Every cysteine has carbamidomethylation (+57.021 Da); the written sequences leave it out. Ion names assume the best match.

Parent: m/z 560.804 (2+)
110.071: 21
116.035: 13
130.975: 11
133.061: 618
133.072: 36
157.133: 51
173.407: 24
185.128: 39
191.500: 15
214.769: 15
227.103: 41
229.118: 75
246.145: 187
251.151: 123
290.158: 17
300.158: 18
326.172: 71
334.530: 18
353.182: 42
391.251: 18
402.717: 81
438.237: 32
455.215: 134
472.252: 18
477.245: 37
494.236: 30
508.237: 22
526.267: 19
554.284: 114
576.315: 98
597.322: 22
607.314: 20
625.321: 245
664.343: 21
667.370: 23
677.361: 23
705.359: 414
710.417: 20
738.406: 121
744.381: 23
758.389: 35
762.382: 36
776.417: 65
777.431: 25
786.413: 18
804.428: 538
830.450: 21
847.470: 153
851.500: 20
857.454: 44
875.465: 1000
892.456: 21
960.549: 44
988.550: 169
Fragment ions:
y1 +N	133.06
y2 +I	246.15
b2 +LH	251.15
b4 +PE	477.25
b5 +V	576.32
b6 +E	705.36
b6^2	353.18
b7 +V	804.43
b7^2	402.72
b8 +A	875.47
b8^2	438.24
b9 +I	988.55
y1-NH3	116.04
y2-NH3	229.12
y3-NH3	300.16
b7-H2O	786.41
b8-H2O	857.45
a6	677.36
a8	847.47
a9	960.55
int(AI-CO)	157.13
int(AI)	185.13
int(PE)	227.10
int(PEV)	326.17
int(PEVE)	455.22
int(PEVEV)	554.28
int(PEVEVA)	625.32
imm H	110.07
Plausible peptides:
#1 LHPEVEVAIN [0.99]
Mods: none
Bonds covered: 7 of 9
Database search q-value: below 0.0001
Protein match: Large ribosomal subunit protein bL9 (rplI, A0A0D8FVP4)
Species: Ferrimicrobium acidiphilum
Order not shown by the fragments: L1-H2, P3-E4

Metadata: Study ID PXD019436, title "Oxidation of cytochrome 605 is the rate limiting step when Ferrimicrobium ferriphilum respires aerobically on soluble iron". The sample derives from Ferrimicrobium acidiphilum DSM 19497. Sample conditions: strain: DSM 19497; material: cells. The protease here was trypsin. The instrument was Orbitrap Fusion, and the fragmentation method was HCD.